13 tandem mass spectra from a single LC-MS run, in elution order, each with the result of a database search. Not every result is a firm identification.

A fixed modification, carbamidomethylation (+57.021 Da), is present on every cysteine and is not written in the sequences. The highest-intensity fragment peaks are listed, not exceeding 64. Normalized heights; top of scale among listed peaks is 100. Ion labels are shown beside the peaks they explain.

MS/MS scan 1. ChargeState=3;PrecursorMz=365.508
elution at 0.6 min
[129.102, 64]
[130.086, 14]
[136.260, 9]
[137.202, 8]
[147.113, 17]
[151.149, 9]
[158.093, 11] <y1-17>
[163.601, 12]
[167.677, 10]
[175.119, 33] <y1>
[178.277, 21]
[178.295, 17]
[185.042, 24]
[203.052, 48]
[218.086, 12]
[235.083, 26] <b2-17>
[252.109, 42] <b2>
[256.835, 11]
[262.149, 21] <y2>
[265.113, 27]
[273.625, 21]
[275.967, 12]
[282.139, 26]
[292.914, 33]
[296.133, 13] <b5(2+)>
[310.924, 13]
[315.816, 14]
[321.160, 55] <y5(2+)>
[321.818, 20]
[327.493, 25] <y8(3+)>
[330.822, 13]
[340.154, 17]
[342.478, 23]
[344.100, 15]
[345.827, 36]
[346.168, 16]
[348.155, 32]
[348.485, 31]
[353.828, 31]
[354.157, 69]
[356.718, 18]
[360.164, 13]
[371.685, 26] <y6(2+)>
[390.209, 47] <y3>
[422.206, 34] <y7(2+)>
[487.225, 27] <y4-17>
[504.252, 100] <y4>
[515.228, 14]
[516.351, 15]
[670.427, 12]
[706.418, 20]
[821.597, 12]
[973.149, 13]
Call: NHTTHNQSR
How sure: 99%

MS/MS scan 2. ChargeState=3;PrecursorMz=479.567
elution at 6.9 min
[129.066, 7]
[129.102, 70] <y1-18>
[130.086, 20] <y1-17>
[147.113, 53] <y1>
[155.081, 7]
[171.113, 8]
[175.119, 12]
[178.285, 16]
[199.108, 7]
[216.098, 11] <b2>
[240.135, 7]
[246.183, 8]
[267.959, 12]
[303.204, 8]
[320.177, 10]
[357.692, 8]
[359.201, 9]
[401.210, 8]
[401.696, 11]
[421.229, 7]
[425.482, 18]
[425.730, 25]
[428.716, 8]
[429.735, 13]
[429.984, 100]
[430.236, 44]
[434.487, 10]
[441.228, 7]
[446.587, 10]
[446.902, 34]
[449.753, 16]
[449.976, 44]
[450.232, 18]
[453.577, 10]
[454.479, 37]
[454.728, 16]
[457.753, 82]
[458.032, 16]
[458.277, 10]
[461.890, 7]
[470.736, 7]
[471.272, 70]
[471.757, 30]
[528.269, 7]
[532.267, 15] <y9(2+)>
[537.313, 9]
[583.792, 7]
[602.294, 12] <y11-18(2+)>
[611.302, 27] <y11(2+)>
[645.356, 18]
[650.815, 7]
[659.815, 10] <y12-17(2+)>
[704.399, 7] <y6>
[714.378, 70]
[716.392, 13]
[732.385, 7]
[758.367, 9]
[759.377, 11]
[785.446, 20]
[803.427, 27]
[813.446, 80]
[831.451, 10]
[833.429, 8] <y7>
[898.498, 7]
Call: TNGTTEEQTEAKK
How sure: 90%

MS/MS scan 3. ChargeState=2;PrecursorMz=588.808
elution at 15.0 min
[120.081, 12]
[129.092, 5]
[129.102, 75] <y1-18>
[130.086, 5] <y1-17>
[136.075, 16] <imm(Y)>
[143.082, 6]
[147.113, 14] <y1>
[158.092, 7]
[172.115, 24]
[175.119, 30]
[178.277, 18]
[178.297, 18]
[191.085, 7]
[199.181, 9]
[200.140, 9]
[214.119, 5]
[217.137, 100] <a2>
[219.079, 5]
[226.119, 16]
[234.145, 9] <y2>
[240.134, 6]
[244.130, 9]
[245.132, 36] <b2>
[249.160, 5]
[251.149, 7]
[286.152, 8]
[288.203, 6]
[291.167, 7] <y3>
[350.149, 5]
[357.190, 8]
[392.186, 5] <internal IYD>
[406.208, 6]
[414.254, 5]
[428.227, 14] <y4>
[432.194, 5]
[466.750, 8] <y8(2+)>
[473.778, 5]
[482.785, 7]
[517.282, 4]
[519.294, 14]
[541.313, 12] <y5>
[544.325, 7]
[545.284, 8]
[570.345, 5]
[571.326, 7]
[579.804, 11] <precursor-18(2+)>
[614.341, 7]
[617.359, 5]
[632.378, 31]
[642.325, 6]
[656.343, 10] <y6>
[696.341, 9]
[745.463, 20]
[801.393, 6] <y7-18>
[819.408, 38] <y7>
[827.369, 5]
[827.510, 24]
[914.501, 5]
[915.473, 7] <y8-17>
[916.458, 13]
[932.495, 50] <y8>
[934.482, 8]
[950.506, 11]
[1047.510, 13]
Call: MIIYDLHGSK
How sure: 99%
Probably co-isolated: GMDKILLSSGR/2 at m/z 588.82, with y1 175.119, y4 406.208, b4 432.194, y5 519.294, y6 632.378, y7 745.463

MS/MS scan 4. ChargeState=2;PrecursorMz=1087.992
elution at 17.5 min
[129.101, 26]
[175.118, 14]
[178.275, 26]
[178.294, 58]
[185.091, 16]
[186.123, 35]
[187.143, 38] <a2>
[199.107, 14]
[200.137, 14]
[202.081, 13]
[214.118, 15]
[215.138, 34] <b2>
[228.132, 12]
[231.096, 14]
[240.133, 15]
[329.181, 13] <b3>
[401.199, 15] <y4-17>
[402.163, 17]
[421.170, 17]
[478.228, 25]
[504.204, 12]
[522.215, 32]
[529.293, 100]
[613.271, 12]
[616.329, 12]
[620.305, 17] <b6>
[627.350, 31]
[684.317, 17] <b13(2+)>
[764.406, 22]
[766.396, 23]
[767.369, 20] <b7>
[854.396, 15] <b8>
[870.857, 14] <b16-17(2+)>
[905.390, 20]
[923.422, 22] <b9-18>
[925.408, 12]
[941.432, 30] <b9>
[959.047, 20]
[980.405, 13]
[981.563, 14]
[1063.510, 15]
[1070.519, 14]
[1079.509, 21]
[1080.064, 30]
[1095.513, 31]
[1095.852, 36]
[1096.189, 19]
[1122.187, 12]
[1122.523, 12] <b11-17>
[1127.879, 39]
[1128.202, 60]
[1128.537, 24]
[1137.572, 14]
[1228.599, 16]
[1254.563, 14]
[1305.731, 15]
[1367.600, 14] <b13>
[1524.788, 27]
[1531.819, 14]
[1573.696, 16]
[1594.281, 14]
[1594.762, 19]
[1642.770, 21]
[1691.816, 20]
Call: TLNPGHFSSPTNNCTENSVV
How sure: 90%

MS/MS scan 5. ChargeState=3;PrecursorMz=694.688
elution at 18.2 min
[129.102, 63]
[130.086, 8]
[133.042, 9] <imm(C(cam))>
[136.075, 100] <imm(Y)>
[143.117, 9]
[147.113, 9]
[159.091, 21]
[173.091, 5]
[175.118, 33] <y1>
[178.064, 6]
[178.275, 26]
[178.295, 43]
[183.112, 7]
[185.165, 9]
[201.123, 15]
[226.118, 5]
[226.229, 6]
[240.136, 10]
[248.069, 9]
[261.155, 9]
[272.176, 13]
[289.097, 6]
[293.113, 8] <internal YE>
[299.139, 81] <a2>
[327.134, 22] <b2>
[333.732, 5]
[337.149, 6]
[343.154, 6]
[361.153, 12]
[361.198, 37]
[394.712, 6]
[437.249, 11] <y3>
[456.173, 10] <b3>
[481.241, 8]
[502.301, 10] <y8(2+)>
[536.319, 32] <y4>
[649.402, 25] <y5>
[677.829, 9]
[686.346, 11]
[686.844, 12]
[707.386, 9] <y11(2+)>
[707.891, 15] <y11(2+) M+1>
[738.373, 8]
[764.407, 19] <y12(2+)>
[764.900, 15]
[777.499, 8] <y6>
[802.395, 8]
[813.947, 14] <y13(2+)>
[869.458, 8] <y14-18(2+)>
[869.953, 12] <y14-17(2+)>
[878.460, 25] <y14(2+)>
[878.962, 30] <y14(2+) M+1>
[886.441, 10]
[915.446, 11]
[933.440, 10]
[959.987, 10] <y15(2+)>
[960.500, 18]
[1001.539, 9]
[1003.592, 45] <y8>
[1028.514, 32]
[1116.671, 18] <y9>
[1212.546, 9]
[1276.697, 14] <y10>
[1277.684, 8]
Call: YYEVNHCLPEKIVVYR
How sure: 99%

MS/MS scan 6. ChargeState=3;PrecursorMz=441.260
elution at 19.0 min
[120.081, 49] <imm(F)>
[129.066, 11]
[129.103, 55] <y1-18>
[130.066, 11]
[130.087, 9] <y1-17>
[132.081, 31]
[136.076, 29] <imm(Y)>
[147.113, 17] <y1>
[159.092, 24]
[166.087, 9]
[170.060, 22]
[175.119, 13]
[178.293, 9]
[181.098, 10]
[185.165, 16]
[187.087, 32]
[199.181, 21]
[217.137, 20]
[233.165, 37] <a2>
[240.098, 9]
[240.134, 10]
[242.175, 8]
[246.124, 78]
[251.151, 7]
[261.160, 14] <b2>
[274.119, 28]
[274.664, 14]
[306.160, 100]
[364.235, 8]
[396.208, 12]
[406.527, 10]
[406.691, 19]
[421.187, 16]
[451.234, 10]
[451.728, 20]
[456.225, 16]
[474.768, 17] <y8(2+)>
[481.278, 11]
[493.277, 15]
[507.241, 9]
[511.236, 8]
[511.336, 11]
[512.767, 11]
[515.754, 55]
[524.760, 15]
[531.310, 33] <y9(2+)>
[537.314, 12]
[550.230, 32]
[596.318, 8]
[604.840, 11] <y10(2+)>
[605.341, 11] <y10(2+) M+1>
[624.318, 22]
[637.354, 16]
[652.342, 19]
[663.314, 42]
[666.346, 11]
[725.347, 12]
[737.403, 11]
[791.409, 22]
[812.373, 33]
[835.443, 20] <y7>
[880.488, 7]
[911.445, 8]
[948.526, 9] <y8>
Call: LFLIYRPNTGK
How sure: 99%

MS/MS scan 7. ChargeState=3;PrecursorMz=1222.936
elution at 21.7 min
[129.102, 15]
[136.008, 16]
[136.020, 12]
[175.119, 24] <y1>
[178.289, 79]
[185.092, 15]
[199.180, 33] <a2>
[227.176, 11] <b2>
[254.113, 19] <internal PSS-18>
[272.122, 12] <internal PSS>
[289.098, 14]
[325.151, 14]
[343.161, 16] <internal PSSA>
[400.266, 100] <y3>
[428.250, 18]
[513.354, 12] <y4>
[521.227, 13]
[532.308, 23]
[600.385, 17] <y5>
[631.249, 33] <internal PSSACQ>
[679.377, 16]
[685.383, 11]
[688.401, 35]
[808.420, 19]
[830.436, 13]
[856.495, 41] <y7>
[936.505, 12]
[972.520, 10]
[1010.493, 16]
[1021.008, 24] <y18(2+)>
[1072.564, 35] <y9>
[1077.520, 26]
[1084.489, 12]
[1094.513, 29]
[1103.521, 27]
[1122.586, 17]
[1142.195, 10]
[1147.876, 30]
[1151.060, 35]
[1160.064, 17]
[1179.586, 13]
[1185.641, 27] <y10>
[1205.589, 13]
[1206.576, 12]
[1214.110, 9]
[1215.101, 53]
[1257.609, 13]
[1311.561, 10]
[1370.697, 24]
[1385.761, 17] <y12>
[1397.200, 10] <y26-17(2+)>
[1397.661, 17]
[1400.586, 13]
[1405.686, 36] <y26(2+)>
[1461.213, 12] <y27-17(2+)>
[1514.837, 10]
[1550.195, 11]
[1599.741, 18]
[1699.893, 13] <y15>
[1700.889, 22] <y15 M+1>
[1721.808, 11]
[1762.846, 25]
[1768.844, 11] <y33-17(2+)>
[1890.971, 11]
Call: ILPSSACQPSLGVDSNPEDGEQSLLTDQQSIPKR
How sure: 90%

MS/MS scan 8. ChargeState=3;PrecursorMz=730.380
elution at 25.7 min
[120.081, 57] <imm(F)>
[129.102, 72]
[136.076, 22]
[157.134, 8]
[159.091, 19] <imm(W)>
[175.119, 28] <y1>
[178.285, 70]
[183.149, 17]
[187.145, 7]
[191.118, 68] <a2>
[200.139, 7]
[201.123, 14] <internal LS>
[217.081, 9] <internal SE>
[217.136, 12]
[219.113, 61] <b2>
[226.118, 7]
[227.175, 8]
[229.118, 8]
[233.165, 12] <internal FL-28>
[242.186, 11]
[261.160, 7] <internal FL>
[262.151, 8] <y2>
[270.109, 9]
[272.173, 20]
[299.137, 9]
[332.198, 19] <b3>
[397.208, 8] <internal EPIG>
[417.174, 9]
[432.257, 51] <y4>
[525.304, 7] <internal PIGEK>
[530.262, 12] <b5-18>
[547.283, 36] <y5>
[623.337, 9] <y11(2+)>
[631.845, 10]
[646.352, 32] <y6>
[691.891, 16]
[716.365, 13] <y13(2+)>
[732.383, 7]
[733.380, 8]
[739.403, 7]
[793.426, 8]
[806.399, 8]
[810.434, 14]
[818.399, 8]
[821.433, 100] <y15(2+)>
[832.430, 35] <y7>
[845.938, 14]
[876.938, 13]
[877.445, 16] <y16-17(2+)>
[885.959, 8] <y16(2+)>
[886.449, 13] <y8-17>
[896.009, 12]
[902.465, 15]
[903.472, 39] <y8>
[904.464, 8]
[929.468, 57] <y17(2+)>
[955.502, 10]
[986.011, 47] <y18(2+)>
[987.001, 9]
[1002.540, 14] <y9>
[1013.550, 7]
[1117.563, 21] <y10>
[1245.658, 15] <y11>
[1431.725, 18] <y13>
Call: AFLSEPIGEKDVAWVDGISR
How sure: 99%

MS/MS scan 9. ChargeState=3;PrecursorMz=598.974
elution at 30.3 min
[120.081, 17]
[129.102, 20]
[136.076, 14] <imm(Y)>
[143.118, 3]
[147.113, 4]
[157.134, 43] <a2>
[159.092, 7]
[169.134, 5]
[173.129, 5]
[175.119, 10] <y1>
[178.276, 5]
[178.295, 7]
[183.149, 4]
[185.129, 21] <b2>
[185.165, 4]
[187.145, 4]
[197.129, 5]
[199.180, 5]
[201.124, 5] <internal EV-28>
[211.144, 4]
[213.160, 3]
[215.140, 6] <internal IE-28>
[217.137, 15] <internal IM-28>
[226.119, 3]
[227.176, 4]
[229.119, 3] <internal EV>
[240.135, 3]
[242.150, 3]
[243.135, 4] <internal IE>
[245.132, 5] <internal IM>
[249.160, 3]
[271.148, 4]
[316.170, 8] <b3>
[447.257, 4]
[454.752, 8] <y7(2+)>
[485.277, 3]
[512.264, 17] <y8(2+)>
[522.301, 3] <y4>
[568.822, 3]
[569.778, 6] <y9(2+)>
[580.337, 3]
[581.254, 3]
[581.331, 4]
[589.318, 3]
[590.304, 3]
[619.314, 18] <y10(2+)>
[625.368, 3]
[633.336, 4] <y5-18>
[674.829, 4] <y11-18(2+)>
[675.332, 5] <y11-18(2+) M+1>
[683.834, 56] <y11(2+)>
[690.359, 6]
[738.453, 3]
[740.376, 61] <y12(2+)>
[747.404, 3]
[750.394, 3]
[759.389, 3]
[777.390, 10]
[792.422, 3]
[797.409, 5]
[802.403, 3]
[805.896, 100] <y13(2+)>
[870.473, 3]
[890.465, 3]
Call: AIMIEVDDRTEAYLR
How sure: 99%

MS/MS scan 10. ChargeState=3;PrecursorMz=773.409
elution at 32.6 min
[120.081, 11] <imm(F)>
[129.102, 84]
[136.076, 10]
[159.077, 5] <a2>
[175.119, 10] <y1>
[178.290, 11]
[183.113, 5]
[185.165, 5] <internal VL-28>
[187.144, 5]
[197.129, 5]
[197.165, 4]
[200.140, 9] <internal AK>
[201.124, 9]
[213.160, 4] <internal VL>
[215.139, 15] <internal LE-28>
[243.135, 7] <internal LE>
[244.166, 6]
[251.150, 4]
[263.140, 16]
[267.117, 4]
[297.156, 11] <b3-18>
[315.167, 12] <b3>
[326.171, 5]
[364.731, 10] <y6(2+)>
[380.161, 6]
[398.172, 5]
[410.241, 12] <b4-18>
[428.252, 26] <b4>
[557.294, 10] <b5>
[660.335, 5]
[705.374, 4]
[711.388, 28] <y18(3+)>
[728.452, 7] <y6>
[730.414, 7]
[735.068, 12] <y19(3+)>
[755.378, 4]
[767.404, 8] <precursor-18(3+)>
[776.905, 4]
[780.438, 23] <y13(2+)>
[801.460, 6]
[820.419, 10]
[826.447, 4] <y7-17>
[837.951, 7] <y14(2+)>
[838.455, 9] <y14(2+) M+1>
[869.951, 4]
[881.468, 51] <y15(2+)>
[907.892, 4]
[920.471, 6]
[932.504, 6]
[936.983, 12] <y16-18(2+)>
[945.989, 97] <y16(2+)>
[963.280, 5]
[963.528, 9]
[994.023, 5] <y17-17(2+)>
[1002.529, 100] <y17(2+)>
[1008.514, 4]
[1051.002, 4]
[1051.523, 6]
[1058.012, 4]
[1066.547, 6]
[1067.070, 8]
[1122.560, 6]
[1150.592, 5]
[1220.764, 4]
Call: DAKLESDTFQVLQDVANRLR
How sure: 90%

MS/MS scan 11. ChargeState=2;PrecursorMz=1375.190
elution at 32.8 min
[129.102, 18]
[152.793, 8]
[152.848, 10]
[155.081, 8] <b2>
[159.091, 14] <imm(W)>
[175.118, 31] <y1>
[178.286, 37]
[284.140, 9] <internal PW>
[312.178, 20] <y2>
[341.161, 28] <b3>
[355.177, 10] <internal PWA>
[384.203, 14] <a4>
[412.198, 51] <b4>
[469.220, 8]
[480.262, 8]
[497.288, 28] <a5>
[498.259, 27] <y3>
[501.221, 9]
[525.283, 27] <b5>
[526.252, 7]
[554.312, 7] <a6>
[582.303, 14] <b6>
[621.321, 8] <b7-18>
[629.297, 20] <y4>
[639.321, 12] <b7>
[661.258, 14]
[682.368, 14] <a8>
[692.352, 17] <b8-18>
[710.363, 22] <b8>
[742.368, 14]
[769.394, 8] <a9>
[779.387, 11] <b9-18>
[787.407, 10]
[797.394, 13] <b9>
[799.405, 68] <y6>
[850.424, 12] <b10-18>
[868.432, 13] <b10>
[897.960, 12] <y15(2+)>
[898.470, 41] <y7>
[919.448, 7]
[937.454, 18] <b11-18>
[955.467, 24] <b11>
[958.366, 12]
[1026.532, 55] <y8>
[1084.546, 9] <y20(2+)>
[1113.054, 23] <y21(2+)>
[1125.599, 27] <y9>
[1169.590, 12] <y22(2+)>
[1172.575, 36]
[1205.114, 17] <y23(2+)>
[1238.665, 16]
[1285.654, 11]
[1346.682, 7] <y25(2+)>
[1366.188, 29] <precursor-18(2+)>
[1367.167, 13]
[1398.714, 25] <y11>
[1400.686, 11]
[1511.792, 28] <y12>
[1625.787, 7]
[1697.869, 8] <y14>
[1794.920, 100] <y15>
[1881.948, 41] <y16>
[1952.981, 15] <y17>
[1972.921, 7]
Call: GPWALGGASASPGELCLVQVGLMWHR
How sure: 99%

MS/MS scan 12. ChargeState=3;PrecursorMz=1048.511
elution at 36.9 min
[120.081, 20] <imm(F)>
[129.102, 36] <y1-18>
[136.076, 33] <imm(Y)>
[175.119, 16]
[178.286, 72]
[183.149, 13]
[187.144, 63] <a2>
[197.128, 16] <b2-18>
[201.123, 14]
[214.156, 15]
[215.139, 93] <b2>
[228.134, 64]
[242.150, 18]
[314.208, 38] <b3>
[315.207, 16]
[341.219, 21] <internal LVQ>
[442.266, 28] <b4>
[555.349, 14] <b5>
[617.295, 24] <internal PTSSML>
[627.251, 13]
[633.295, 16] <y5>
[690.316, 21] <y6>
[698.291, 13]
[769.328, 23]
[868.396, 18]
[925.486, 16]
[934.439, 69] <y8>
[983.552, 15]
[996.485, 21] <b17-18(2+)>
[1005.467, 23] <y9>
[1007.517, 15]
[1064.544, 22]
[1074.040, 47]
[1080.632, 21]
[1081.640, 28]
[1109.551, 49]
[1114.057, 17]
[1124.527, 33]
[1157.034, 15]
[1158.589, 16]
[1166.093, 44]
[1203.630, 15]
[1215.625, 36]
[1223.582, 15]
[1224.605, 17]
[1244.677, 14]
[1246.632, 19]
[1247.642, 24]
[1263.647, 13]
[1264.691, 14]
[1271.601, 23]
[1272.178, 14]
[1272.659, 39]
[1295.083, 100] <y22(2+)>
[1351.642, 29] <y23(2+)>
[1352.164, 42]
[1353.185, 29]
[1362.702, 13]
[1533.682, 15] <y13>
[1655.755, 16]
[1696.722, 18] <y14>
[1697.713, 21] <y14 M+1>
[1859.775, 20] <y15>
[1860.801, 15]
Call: TLVQLPTSSMLLYYFDHEAPFGPEEMK
How sure: 90%

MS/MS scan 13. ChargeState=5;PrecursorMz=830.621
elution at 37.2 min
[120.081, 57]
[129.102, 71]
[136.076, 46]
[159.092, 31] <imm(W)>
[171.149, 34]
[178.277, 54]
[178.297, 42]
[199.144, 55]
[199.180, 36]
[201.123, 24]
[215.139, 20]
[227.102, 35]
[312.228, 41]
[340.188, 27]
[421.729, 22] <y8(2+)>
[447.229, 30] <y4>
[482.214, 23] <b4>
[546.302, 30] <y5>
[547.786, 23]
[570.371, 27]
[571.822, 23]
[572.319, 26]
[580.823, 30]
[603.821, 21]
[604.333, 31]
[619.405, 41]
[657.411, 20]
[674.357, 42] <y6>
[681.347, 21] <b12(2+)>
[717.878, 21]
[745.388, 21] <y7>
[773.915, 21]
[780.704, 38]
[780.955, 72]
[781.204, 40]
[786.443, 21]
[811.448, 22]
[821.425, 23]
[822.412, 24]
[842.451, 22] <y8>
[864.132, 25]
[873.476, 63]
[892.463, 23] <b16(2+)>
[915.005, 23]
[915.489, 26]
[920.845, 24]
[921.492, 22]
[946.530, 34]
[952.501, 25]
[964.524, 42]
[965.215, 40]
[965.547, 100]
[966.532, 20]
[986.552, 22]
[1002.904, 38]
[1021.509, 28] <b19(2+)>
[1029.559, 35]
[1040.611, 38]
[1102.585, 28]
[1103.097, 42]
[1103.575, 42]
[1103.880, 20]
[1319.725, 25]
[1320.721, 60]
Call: HSAWPPTLLQMVHTLASNGANSIWEHSLLDPAQVQSGR
How sure: 60%

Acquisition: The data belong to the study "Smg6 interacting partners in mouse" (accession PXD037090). Sample origin: Mus musculus. Adult mouse testis lysate in nondenaturing buffer; IP with anti-SMG6, anti-SMG7 or rabbit IgG on Dynabeads Protein G; washed; nanoLC (C18, 30 min gradient) Orbitrap MS with HCD data-dependent acquisition. Conditions of this sample: material: chromatoid body from testis; genotype: control (Smg6 floxed, Ngn3-Cre negative); extract: DDX4 immunoprecipitation (chromatoid body isolation). Enzymatic digestion was performed using trypsin. Acquisition details: instrument LTQ Orbitrap Elite, fragmentation HCD.